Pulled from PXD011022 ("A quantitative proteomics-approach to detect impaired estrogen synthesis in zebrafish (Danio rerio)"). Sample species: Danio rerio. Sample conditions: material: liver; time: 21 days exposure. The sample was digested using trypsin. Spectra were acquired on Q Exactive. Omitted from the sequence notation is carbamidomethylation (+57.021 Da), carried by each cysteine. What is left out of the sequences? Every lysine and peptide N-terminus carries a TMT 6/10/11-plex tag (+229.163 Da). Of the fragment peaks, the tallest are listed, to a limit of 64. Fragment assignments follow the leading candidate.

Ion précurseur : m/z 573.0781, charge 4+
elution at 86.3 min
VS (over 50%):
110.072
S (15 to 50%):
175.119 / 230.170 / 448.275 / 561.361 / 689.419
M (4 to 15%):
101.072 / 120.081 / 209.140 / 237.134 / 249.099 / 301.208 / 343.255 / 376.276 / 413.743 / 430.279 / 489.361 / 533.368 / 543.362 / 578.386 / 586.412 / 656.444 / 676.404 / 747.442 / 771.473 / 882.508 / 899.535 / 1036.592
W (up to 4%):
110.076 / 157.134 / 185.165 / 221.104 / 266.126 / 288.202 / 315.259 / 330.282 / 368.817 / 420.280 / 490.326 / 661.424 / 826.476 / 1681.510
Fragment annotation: imm. Q 101.072; imm. H 110.072; imm. F 120.081; y1 175.119; HV-CO internal 209.140; tag ion 230.170; HV internal 237.134; QH internal 266.126; y2 288.202; b1 301.208; b5^2 413.743; a2 420.280; y4 430.279; b2 448.275; a3 533.368; y5 543.362; b3 561.361; y6 656.444; a4 661.424; b4 689.419; y7 771.473; b5 826.476; y8-NH3 882.508; y8 899.535; y9 1036.592
Candidate: AFLQHVISQHQDLLAAIR
Conf.: firm
Theoretical neutral mass: 2288.2956 Da | Precursor error: -5.4 ppm | Backbone bonds with an ion: 13 of 17 | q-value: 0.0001 | Protein: ATP synthase subunit alpha (atp5fa1, Q08BA1) | Species: Danio rerio | Measured neutral mass: 2288.283 Da